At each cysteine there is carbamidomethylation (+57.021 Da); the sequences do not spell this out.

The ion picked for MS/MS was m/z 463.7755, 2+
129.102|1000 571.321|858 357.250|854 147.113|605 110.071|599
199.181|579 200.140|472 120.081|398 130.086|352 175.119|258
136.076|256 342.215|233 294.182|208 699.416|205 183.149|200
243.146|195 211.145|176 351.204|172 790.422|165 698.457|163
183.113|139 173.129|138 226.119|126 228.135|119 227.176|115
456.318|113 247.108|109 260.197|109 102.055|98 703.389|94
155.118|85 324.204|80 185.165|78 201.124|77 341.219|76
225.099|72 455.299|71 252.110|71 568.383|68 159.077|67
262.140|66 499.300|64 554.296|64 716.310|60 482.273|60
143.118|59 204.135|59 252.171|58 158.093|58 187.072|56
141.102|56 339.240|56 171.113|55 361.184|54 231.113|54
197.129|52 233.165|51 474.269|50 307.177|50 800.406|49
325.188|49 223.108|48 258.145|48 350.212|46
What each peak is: y_1 +R (175.119) | y_3 +GE (361.184) | y_4 +I (474.269) | y_5 +P (571.321) | y_6 +K (699.416) | y_6^2+ (350.212) | b_2 +NI (228.135) | y_1-NH3 (158.093) | y_5-NH3 (554.296) | a_2 (200.140) | E immonium (102.055)
ID: NIKPIGER [0.99]
Molecular formula: C40H71N13O12 | Intensity explained: 20% | Bonds covered: 5 of 7 | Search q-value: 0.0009 | Protein match: Co-chaperonin GroES (groES, Q8R5X6) | Residues: 2-9 | Species: Fusobacterium nucleatum | Measured neutral mass: 925.536 Da
Likely also present: LINKVPLK/2 at m/z 462.82, with y_1 (147.113) | b_2 (227.176) | y_2 (260.197) | b_3 (341.219) | y_3 (357.250) | y_4 (456.318) | b_5 (568.383) | y_6 (698.457)

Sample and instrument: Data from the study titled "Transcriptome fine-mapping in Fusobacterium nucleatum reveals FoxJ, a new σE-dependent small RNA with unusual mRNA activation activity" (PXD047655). Organism: Fusobacterium nucleatum subsp. nucleatum ATCC 23726. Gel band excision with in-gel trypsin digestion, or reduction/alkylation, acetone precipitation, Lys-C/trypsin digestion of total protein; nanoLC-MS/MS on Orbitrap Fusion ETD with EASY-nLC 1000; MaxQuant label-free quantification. The sample: strain: ATCC 23726; material: cells; genome: NZ_CP028109.1. Cleavage enzyme: trypsin. The instrument in this experiment was Orbitrap Fusion; ions were fragmented by HCD.